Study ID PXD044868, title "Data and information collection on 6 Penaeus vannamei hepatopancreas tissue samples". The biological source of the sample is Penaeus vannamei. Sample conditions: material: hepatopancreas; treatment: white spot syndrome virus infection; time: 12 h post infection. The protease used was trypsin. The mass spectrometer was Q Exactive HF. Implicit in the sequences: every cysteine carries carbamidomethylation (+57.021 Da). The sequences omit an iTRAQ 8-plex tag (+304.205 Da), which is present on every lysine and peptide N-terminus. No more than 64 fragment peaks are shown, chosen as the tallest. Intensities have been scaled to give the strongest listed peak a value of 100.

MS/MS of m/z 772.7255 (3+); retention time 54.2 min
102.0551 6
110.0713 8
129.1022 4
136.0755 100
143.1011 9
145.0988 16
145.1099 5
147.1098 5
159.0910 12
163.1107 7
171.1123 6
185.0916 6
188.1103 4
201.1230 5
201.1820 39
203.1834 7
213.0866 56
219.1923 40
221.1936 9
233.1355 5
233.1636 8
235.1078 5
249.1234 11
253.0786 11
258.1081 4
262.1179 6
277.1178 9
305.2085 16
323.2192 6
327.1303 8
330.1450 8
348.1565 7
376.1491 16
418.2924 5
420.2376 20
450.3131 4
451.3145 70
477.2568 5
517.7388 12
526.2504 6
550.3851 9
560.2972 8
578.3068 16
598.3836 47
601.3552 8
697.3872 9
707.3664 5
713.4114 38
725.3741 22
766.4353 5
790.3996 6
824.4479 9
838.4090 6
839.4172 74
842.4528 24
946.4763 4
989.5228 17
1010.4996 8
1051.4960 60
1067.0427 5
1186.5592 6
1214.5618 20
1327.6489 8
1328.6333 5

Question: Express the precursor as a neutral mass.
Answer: The expression (m/z − 1.00728) × 3 evaluates to 2315.155 Da.

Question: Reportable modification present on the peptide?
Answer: Yes, it carries deamidation on N12.

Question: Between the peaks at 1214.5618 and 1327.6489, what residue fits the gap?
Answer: Taking the difference yields 113.0871, in agreement with leucine or isoleucine (L/I), residue mass 113.0841.

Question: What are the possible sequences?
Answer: DGTFNPDYLFEN(deam)FK, very high, 99%

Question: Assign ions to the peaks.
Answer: 102.0551 (imm E); 136.0755 (imm Y); 185.0916 (int. PD-CO); 213.0866 (int. PD); 249.1234 (int. TF); 262.1179 (int. FN); 277.1178 (int. FE); 327.1303 (int. NPD); 376.1491 (int. PDY); 420.2376 (b1); 451.3145 (y1); 477.2568 (b2); 560.2972 (b3-H2O); 578.3068 (b3); 598.3836 (y2); 707.3664 (b4-H2O); 713.4114 (y3); 725.3741 (b4); 824.4479 (y4-H2O); 839.4172 (b5); 842.4528 (y4); 989.5228 (y5); 1051.4960 (b7); 1186.5592 (a8); 1214.5618 (b8); 1327.6489 (b9)

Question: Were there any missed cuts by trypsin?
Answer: Missed sites: 0.

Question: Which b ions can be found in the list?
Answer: b1, b2, b3, b4, b5, b7, b8 and b9.

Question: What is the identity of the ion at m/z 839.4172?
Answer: The peak at m/z 839.4172 comes from b5, that is, the first 5 residues (DGTFN), charge 1+.

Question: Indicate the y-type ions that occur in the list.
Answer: y1, y2, y3, y4 and y5.